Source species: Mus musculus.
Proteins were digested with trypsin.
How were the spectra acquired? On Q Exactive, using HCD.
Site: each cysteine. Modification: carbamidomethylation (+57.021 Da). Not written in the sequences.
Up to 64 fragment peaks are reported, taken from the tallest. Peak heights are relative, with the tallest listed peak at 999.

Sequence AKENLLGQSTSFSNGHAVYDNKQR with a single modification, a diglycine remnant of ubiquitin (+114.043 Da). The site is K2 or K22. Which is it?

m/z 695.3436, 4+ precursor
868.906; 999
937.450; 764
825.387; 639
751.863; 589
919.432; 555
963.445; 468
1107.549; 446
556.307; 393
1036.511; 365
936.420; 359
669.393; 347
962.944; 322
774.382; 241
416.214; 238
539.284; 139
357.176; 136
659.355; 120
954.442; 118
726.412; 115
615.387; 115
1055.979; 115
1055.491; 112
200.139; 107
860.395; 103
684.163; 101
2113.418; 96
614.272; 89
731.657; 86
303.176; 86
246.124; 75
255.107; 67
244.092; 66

The site is K22, and the peptide is written AKENLLGQSTSFSNGHAVYDNK(+114.04)QR. y13++ at 825.387, y14++ at 868.906 and y6 at 937.450: consistent with K22, not with K2.

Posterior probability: 0.99
What each peak is:
| m/z | ion |
|---|---|
| 303.18 | y2 |
| 659.36 | y4 |
| 774.38 | y5 |
| 937.45 | y6 |
| 1036.51 | y7 |
| 1107.55 | y8 |
| 751.86 | y12++ |
| 825.39 | y13++ |
| 868.91 | y14++ |
| 919.43 | y15++ |
| 962.94 | y16++ |
| 1055.49 | y18++ |
| 200.14 | b2 |
| 556.31 | b5 |
| 669.39 | b6 |
| 726.41 | b7 |
| 860.40 | y14-NH3++ |
| 954.44 | y16-NH3++ |
| 539.28 | b5-NH3 |
| 244.09 | internal EN |
| 357.18 | internal ENL |
| 963.45 | y16++ isotope |